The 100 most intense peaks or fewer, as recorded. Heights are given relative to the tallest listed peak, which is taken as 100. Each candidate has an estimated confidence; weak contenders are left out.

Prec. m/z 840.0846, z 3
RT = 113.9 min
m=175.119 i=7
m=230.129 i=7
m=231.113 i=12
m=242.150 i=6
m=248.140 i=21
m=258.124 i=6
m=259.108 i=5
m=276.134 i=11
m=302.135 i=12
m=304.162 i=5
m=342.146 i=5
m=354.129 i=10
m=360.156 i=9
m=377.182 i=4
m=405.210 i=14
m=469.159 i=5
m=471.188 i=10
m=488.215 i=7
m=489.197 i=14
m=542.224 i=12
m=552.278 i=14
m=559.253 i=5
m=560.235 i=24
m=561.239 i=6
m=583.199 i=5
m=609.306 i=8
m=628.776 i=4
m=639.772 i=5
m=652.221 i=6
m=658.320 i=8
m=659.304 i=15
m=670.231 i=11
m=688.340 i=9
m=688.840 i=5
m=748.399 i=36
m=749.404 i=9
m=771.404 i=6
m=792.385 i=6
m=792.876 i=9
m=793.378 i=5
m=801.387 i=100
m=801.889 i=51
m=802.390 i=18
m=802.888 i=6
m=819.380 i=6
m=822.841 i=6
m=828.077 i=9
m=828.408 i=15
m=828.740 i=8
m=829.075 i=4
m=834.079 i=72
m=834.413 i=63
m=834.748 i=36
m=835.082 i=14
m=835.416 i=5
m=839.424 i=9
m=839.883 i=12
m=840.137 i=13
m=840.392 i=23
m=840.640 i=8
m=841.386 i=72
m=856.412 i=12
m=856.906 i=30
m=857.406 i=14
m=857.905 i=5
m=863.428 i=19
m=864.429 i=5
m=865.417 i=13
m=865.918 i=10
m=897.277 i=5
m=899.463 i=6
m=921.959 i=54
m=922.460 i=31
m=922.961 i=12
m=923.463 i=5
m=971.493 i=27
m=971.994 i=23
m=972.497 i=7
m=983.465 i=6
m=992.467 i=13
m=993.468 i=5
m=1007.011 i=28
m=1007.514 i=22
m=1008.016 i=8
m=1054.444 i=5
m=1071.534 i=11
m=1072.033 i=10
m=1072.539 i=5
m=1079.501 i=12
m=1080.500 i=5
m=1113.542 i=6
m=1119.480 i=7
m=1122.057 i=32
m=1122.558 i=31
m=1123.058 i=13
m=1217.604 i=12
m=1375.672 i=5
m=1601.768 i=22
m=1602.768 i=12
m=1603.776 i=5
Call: QFTEAVLQPEGTPGREQNFNQK - very strong
Modifications: none | Elemental formula: C109H168N32O37 | Monoisotopic mass: 2517.2248 Da | Explained intensity: 70% | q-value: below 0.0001 | Source protein: Vinculin (Vinc, O46037) | Location: 493-514 | Taxon: Drosophila melanogaster | Order not fixed by the main ion series: Q1-F2, P9-E10, G11-T12, P13-K22
Peak annotations: 242.15 internal-LQ | 248.14 a_2 | 258.12 b_2-18 | 259.11 b_2-17 | 276.13 b_2 | 302.14 internal-TEA | 360.16 b_3-17 | 377.18 b_3 | 488.22 b_4-18 | 489.20 b_4-17 | 559.25 b_5-18 | 560.24 b_5-17 | 561.24 b_5-17+i | 609.31 y_10^2 | 658.32 b_6-18 | 659.30 b_6-17 | 688.34 y_12^2 | 688.84 y_12^2+i | 771.40 b_7-18 | 792.39 y_14-18^2 | 792.88 y_14-17^2 | 793.38 y_14-17^2+i | 801.39 y_14^2 | 801.89 y_14^2+i | 802.39 y_14^2+2i | 802.89 y_14^2+3i | 834.08 p-18^3 | 834.41 p-18^3+i | 834.75 p-18^3+2i | 835.08 p-18^3+3i | 856.41 y_15-18^2 | 856.91 y_15-17^2 | 857.41 y_15-17^2+i | 857.91 y_15-17^2+2i | 865.42 y_15^2 | 865.92 y_15^2+i | 899.46 b_8-18 | 921.96 y_16^2 | 922.46 y_16^2+i | 922.96 y_16^2+2i | 923.46 y_16^2+3i | 971.49 y_17^2 | 971.99 y_17^2+i | 972.50 y_17^2+2i | 983.47 b_18-17^2 | 1007.01 y_18^2 | 1007.51 y_18^2+i | 1008.02 y_18^2+2i | 1071.53 y_19^2 | 1072.03 y_19^2+i | 1072.54 y_19^2+2i | 1113.54 b_20-18^2 | 1122.06 y_20^2 | 1122.56 y_20^2+i | 1123.06 y_20^2+2i | 1217.60 y_10 | 1375.67 y_12 | 1601.77 y_14 | 1602.77 y_14+i | 1603.78 y_14+2i

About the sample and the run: Origin (species): Drosophila melanogaster. The sample: strain: S2R+; material: cells; genotype: control knockdown (lacZ dsRNA). The proteins were cleaved with trypsin. These are HCD spectra acquired on Q Exactive Plus.